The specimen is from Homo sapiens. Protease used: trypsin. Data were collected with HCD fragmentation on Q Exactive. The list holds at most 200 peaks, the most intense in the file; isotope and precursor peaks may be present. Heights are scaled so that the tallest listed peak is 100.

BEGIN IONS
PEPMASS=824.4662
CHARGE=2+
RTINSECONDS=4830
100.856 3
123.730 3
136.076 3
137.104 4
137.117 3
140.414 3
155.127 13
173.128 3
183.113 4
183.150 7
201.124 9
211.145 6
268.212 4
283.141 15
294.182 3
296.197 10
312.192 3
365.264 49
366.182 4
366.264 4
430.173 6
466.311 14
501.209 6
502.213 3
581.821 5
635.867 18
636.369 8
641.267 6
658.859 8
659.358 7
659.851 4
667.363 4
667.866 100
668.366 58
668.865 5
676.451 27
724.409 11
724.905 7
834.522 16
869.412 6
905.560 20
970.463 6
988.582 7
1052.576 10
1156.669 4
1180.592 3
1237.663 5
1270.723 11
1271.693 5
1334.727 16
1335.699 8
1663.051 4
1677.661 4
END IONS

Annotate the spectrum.
y1-H2O 137.117, y1 155.127, a2 173.128, b2-H2O 183.113, LP-CO internal 183.150, b2 201.124, LP internal 211.145, y2 268.212, PGQ internal 283.141, TPI-H2O internal 294.182, b3-H2O 296.197, TPI internal 312.192, y3 365.264, y3 isotope 366.264, PGQM(ox) internal 430.173, y4 466.311, y11-H2O++ 581.821, y13-CH4SO++ 635.867, y13-CH4SO++ isotope 636.369, y13-H2O++ 658.859, y13-H2O++ isotope 659.358, y13++ 667.866, y13++ isotope 668.366, y13++ 2nd isotope 668.865, y6 676.451, y14++ 724.409, y14++ isotope 724.905, y8 834.522, y9 905.560, y12 1237.663, y13-CH4SO 1270.723, y13 1334.727

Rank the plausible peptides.
  ISLPGQM(ox)AGTPITPLK(+8) (prob. 99%)

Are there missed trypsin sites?
No missed sites.

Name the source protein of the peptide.
Golgi reassembly-stacking protein 2 (GORASP2, Q9H8Y8), residues 213 to 228.

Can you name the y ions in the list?
y1, y2, y3, y4, y6, y8, y9, y12, y13 and y14.